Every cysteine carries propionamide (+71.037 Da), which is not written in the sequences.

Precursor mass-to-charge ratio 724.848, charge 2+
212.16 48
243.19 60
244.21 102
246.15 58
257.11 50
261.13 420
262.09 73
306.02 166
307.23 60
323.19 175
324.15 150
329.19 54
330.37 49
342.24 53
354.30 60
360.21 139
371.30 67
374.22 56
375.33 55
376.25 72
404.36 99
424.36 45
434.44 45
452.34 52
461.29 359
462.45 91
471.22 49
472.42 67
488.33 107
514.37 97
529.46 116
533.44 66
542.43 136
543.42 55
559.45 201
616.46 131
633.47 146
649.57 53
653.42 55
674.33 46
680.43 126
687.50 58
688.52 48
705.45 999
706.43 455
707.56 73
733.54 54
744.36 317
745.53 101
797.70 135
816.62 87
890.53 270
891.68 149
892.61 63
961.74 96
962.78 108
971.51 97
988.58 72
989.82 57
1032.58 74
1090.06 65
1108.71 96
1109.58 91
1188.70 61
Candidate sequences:
#1 NPEM(+15.99)AGQPFTVNK - 99%
Calculated monoisotopic mass: 1447.6766 Da
Matched intensity: 63%
Bonds covered: 9 of 12
Source protein: Luteinizing hormone beta (Lhb, A0A571BEL8)
Protein positions: 172-184
Organism: Mus musculus
Neutral mass: 1447.681 Da
Matched peaks: b(2) 212.16 | y(2)-H2O 243.19 | y(2)-NH3 244.21 | y(2) 261.13 | b(3)-H2O 323.19 | y(3)-H2O 342.24 | y(3) 360.21 | y(4) 461.29 | y(4) isotope 462.45 | b(4)-NH3 471.22 | b(4) 488.33 | b(5)-NH3 542.43 | b(5)-NH3 isotope 543.42 | b(5) 559.45 | b(6) 616.46 | y(6)-H2O 687.50 | y(6) 705.45 | y(6) isotope 706.43 | b(7) 744.36 | b(7) isotope 745.53 | y(8) 890.53 | y(8) isotope 891.68 | y(9) 961.74 | b(9)-NH3 971.51 | b(9) 988.58 | y(10) 1108.71 | b(11) 1188.70

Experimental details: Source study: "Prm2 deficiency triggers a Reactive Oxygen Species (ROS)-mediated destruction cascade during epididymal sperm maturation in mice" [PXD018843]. The sample originates from Mus musculus. Sperm lysed in RIPA with DTT; SDS-PAGE, lanes cut into 12 fractions, in-gel tryptic digestion; nanoAcquity LC on HSS-T3 C18 column coupled to LTQ Orbitrap Elite; label-free quantification. Proteins were digested with trypsin. Tandem mass spectra were obtained on LTQ Orbitrap Elite by means of CID fragmentation. Fragment masses are of low resolution, good to about 0.5 m/z.